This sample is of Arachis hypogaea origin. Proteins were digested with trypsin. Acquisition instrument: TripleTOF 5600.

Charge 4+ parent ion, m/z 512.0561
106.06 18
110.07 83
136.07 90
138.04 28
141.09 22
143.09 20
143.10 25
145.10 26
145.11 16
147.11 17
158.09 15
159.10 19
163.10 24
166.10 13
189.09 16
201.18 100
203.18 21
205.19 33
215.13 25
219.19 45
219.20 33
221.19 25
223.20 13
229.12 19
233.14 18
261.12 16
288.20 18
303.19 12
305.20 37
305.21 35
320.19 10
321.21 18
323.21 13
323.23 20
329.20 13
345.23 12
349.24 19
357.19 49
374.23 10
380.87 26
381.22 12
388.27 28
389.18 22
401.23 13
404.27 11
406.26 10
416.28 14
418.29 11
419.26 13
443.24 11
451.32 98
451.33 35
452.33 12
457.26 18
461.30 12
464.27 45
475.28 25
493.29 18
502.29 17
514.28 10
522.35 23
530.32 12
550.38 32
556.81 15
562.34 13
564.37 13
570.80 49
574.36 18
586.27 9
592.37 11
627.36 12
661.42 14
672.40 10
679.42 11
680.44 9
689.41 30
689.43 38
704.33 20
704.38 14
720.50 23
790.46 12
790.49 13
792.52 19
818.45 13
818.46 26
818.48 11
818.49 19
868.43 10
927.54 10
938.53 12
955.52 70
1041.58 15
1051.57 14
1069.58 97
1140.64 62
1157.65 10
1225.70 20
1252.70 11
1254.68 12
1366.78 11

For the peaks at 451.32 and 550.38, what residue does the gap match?
With a residue mass of 99.07, valine (V) matches the gap of 99.06.

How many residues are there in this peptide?
Residues: 12.

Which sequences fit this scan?
(+304.21)-RLDEHNAILEVK(+304.21) (prob. 0.99)

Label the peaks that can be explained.
y1 (451.32); b6 (1069.58); imm(H) (110.07); b5 (955.52); b6+++ (357.19); b7++ (570.80); b3 (689.43); whole tag (305.21); y2 (550.38); b4 (818.46); b7+++ (380.87); y4 (792.52); a3 (661.42); b6-H2O (1051.57); b4-NH3++ (401.23); b9 (1366.78); b3-NH3 (672.40)